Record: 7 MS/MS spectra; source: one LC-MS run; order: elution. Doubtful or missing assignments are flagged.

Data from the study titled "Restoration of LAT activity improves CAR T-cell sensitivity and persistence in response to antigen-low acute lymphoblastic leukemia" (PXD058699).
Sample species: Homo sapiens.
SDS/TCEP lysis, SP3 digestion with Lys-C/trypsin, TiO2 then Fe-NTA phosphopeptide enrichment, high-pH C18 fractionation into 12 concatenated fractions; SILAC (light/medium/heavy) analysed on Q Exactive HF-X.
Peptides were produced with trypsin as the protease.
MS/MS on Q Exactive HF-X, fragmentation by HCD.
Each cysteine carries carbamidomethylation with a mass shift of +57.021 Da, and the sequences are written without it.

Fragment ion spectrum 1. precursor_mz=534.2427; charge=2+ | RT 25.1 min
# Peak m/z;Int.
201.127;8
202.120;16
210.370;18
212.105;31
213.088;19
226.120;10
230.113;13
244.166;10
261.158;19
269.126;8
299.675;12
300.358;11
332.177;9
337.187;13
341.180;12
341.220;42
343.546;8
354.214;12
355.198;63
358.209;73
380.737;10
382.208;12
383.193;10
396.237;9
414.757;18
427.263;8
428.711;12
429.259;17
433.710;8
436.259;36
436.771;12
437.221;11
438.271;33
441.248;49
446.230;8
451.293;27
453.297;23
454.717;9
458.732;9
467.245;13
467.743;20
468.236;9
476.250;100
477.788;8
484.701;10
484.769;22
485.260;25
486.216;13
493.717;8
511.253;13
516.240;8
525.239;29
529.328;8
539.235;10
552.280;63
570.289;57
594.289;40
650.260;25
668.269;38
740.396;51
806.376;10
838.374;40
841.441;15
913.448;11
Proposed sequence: QTGIET[Phospho]PNK
Certainty: near certain, 99%
Close rivals: none
Modified residues: phosphorylation on T6
Calculated monoisotopic mass: 1066.4696 Da
Error: +1.2 ppm
Order taken from the database: Q1-T2, G3-I4, E5-T6, N8-K9
Peak assignments: a2 at 202.120, b2-H2O at 212.105, b2-NH3 at 213.088, b2 at 230.113, y2 at 261.158, b3-H2O at 269.126, y3-NH3 at 341.180, y3 at 358.209, b4-H2O at 382.208, b4-NH3 at 383.193, y4-H3PO4 at 441.248, prec-H3PO4++ at 485.260, b5-H2O at 511.253, prec-H2O++ at 525.239, y5-H3PO4 at 570.289, y5-H2O at 650.260, y5 at 668.269, y7-H3PO4 at 740.396, y7 at 838.374, y8-H3PO4 at 841.441

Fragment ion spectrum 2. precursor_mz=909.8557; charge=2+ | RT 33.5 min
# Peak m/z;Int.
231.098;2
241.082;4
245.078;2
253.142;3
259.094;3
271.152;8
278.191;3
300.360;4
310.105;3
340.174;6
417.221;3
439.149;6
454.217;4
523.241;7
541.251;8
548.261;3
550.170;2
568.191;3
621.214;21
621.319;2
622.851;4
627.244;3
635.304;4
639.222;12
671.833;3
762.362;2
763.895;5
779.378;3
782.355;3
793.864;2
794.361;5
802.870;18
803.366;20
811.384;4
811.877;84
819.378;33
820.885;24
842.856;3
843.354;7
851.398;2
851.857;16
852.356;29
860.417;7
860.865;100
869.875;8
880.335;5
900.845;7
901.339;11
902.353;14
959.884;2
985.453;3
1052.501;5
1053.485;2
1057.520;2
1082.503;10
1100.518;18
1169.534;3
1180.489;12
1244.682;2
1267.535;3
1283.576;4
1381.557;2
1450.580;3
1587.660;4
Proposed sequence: RNS[Phospho]NSPPS[Phospho]PSSMNQR
Certainty: near certain, 98%
Close rivals: none
Modified residues: phosphorylation on S3 and phosphorylation on S8
Calculated monoisotopic mass: 1817.6917 Da
Error: +2.8 ppm
Order taken from the database: R1-N2, N4-S5, P6-S8, P9-S11, N13-R15
Peak assignments: b2-H2O at 253.142, b2 at 271.152, b3-H3PO4 at 340.174, y3 at 417.221, b4-H3PO4 at 454.217, b5-H3PO4 at 541.251, y4 at 548.261, b5-H2O at 621.214, b5 at 639.222, y7 at 819.378, prec-H3PO4++ at 860.865, prec-H2O++ at 900.845, prec-NH3++ at 901.339, b8-H3PO4 at 902.353, y9-H3PO4 at 985.453, y10-H3PO4 at 1082.503, y11-H3PO4 at 1169.534, y10 at 1180.489, y12-H3PO4 at 1283.576, y12 at 1381.557, y13-H3PO4 at 1450.580

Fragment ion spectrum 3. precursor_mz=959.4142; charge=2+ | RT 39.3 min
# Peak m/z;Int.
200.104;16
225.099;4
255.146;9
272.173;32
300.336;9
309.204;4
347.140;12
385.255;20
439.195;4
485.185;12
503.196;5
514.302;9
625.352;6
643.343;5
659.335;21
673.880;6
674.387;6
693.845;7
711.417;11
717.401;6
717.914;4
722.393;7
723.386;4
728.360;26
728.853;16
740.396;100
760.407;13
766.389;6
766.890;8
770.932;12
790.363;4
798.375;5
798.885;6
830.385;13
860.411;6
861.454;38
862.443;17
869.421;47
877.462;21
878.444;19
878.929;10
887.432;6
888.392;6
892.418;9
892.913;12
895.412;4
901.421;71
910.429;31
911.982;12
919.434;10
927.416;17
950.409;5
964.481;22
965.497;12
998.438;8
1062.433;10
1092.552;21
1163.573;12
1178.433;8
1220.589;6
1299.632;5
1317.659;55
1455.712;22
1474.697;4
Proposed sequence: AAGM[Oxidation]SS[Phospho]PGAQSHPEELPR
Certainty: near certain, 98%
Close rivals: none
Modified residues: oxidation on M4 and phosphorylation on S6
Calculated monoisotopic mass: 1916.8088 Da
Error: +2.6 ppm
Order taken from the database: S5-S6, P17-R18
Peak assignments: b3 at 200.104, internal SH at 225.099, y2-NH3 at 255.146, y2 at 272.173, b4 at 347.140, y3 at 385.255, b6-H3PO4 at 503.196, y4 at 514.302, y5 at 643.343, y12++ at 659.335, y13-H3PO4++ at 693.845, y6-H2O at 722.393, y6 at 740.396, y7-NH3 at 860.411, y7 at 877.462, y16++ at 888.392, prec-H3PO4++ at 910.429, prec-CH4SO++ at 927.416, prec-H2O++ at 950.409, y8 at 964.481, y9 at 1092.552, y10 at 1163.573, b12 at 1178.433, y11 at 1220.589, y12-H2O at 1299.632, y12 at 1317.659

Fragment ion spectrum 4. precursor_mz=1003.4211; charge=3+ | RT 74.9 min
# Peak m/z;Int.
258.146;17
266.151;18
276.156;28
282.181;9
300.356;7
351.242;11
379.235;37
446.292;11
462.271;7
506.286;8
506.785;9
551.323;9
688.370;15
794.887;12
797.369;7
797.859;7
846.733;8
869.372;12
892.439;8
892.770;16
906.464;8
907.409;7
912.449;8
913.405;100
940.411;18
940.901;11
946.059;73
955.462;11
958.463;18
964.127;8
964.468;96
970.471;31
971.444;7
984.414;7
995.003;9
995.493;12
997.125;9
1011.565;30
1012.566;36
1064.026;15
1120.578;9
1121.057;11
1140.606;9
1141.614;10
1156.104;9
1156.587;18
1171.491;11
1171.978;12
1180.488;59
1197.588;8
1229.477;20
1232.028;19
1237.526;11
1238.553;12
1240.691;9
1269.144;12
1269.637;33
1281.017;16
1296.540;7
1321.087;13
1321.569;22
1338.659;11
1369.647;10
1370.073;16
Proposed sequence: TAPPALPTGYDSEEEEES[Phospho]RPMSYDEK
Certainty: long shot, 35%
Close rivals: TAPPALPTGYDS[Phospho]EEEEESRPMSYDEK (long shot, 10%); TAPPALPTGYDSEEEEESRPMS[Phospho]YDEK (long shot, 5%); TAPPALPT[Phospho]GYDSEEEEESRPMSYDEK (long shot, 5%); none of these (toss-up, 45%)
Too few site-determining ions to place the modification firmly.
Peak assignments, taking the likeliest candidate: y2-H2O at 258.146, y2 at 276.156, b6 at 551.323, y7 at 869.372, y24+++ at 946.059, y20-H3PO4++ at 1180.488, y20++ at 1229.477, y23-H3PO4++ at 1321.087, y23++ at 1370.073

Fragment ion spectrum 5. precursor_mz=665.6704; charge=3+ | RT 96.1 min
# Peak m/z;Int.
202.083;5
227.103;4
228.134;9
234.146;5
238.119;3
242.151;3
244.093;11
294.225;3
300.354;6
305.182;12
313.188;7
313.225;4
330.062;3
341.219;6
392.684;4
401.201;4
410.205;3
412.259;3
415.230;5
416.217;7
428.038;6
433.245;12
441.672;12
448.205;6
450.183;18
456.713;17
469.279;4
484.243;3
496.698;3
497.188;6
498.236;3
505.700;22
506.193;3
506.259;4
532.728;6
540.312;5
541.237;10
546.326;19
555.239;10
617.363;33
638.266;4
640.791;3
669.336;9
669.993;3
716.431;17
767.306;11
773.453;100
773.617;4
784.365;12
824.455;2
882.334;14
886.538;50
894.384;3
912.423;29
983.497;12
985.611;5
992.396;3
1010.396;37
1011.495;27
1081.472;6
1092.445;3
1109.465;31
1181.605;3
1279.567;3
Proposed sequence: SNS[Phospho]RLEDQVIGVALQASK
Certainty: very likely, 95%
Close rivals: none
Modified residues: phosphorylation on S3
Calculated monoisotopic mass: 1993.9834 Da
Error: +3.0 ppm
Order taken from the database: S1-N2, S3-L5, S17-K18
Peak assignments: b2 at 202.083, internal QV at 228.134, y2 at 234.146, internal LQ at 242.151, internal DQ at 244.093, y3 at 305.182, internal ALQ at 313.188, internal QVI at 341.219, b7-H3PO4++ at 392.684, internal VALQ at 412.259, y4-H2O at 415.230, y4-NH3 at 416.217, y4 at 433.245, b7++ at 441.672, b8-H3PO4++ at 456.713, b8-H2O++ at 496.698, b8-NH3++ at 497.188, b8++ at 505.700, y5 at 546.326, b9++ at 555.239, y6 at 617.363, b5 at 638.266, b6-H3PO4 at 669.336, y7 at 716.431, b6 at 767.306, y8 at 773.453, b7-H3PO4 at 784.365, b7 at 882.334, y9 at 886.538, b8-H3PO4 at 912.423, y10 at 985.611, b8-H2O at 992.396, b8 at 1010.396, b9-H3PO4 at 1011.495, a9 at 1081.472, b9-NH3 at 1092.445, b9 at 1109.465, b11-H3PO4 at 1181.605, b11 at 1279.567

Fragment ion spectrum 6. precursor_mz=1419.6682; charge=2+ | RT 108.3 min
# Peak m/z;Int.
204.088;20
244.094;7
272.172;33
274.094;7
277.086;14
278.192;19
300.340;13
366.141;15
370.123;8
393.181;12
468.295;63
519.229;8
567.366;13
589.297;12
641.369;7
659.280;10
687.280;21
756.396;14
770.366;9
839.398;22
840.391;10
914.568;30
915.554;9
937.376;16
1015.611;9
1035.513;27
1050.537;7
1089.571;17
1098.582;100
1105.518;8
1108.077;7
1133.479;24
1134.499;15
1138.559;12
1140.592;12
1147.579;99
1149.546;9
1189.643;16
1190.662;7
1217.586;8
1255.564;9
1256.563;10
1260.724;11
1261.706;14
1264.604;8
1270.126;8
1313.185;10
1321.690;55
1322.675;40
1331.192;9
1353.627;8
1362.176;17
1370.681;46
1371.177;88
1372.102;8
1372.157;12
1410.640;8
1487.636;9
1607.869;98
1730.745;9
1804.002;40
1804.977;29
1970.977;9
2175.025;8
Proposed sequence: ISYT[Phospho]PPES[Phospho]PVPSYASSTPLHVPVPR
Certainty: toss-up, 60%
Close rivals: IS[Phospho]YTPPES[Phospho]PVPSYASSTPLHVPVPR (long shot, 30%)
Too few site-determining ions to place the modification firmly.
Peak assignments, taking the likeliest candidate: y2 at 272.172, y4 at 468.295, y5 at 567.366, internal PPES[Phospho]PV at 687.280, b7-H3PO4 at 770.366, y8 at 914.568, b8-H3PO4 at 937.376, y9 at 1015.611, y19++ at 1050.537, y21-H3PO4++ at 1098.582, b10-H3PO4 at 1133.479, y21-H2O++ at 1138.559, y21++ at 1147.579, y12 at 1260.724, prec-H3PO4++ at 1370.681, prec-H3PO4++ 13C at 1371.177, prec-H2O++ at 1410.640, y15 at 1607.869, y17 at 1804.002, y18 at 1970.977

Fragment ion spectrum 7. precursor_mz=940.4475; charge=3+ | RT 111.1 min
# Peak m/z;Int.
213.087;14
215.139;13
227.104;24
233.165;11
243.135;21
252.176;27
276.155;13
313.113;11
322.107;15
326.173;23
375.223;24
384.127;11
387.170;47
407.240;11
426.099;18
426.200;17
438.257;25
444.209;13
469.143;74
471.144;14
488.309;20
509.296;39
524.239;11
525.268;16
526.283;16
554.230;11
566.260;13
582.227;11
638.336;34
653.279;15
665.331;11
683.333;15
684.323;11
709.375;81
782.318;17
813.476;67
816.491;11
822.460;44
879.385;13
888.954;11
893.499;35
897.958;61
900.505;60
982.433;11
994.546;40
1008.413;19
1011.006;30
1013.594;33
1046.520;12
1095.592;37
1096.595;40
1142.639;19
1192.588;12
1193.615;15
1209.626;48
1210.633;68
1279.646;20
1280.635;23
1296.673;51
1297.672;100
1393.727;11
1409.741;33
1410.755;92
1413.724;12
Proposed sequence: LENSVSAPEPDIS[Phospho]EEELSPEVIVEK
Certainty: near certain, 99%
Close rivals: none
Modified residues: phosphorylation on S13
Calculated monoisotopic mass: 2818.3049 Da
Error: +5.6 ppm
Order taken from the database: L1-E2, N3-S4, V5-E15, P19-V21, E24-K25
Peak assignments: a2 at 215.139, b2 at 243.135, y2 at 276.155, internal PDI at 326.173, y3 at 375.223, y7++ at 407.240, b4-H2O at 426.200, b4 at 444.209, y4 at 488.309, b5-H2O at 525.268, b7-H2O at 683.333, b7-NH3 at 684.323, y7 at 813.476, y16-H3PO4++ at 897.958, y8 at 900.505, y18-H3PO4++ at 1011.006, y9 at 1013.594, y19-H3PO4++ at 1046.520, y10 at 1142.639